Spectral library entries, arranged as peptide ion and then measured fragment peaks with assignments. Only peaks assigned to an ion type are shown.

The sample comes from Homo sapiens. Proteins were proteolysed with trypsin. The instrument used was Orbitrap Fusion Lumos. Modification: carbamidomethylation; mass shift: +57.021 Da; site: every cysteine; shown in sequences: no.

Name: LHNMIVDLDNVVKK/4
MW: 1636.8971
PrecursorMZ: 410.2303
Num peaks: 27
147.112 16 y1+
187.107 9 int VD-CO
201.123 71 int DL-CO
214.118 8 int NV
215.102 14 int VD
228.170 11 int VK
229.118 14 int DL
230.076 12 int DN
251.150 75 b2+
257.197 7 y2-H2O+
275.207 23 y2+
329.145 16 int DNV
343.160 6 int LDN
365.192 100 b3+
374.275 15 y3+
458.185 7 int DLDN
465.764 26 y8++
468.236 15 a4+
496.231 65 b4+
515.295 7 y9++
581.320 7 a5+
587.384 18 y5+
609.313 20 b5+
685.386 6 y6-NH3+
702.408 51 y6+
815.491 21 y7+
930.515 32 y8+
Chance of being right: 0.99

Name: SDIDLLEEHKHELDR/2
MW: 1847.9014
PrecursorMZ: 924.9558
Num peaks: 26
175.118 57 y1+
203.066 15 b2+
229.116 14 int DI
342.198 10 int IDL
344.144 11 int DID
403.227 16 y3+
431.176 83 b4+
532.271 35 y4+
544.261 40 b5+
653.321 10 y10++
669.328 71 y5+
709.868 33 y11++
767.388 22 y12++
797.423 50 y6+
823.926 28 y13++
824.429 34 y13++ isotope
915.434 13 b8+
915.943 32 precursor-H2O++
934.479 60 y7+
1045.504 12 y8-H2O+
1052.482 11 b9+
1063.527 64 y8+
1180.580 34 b10+
1192.563 100 y9+
1305.647 63 y10+
1674.787 24 b14+
Chance of being right: 0.99

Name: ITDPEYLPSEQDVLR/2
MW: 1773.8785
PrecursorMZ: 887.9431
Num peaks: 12
175.118 10 y1+
227.102 14 int PE
342.129 7 int DPE
390.165 19 int PEY
503.247 5 int PEYL
630.356 6 y5+
719.324 7 b6+
925.465 8 y8-H2O+
943.483 100 y8+
1056.571 24 y9+
1219.626 16 y10+
1348.672 5 y11+
Chance of being right: 0.99

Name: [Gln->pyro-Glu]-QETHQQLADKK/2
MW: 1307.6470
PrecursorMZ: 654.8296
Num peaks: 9
129.102 100 y1-H2O+
130.086 23 y1-NH3+
147.113 34 y1+
275.208 75 y2+
479.189 37 b4+
607.253 36 b5+
646.322 41 precursor-NH3++
735.300 30 b6+
1034.455 80 b9+
Chance of being right: 0.99